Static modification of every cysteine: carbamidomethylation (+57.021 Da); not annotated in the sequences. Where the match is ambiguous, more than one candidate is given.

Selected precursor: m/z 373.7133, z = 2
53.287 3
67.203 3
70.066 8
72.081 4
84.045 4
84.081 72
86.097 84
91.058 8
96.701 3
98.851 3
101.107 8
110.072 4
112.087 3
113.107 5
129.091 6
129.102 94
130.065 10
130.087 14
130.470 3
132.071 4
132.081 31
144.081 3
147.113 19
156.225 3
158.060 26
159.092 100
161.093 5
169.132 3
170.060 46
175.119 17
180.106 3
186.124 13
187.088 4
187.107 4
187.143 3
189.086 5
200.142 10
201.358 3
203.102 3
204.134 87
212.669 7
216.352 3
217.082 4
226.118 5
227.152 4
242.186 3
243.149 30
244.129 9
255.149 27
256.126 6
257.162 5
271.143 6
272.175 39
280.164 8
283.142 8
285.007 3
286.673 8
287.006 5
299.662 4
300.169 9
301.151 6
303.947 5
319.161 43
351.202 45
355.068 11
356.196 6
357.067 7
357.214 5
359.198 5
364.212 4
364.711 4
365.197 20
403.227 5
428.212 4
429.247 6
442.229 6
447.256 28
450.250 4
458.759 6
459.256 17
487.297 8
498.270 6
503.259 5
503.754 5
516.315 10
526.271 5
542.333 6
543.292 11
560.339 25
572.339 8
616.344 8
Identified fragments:
y1 +K: 147.11
y2 +G: 204.13
b2 +KG: 186.12
b3 +D: 301.15
b4 +K: 429.25
b5 +N: 543.29
y1-H2O: 129.10
y1-NH3: 130.09
y2-NH3: 187.11
y3-H2O: 300.17
b3-H2O: 283.14
a1: 101.11
precursor-NH3(2+): 365.20
K-NH3 immonium: 84.08
Possible identities:
* KGDKNGK | 98%
Mods: none
Elemental formula: C30H55N11O11
Monoisotopic mass: 745.4083 Da
Matched intensity: 30%
Neutral mass: 745.412 Da
Order taken from the database: K1-G2

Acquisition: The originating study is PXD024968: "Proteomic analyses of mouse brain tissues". This sample is of Mus musculus origin. The proteins underwent trypsin digestion. These are HCD spectra acquired on Q Exactive HF.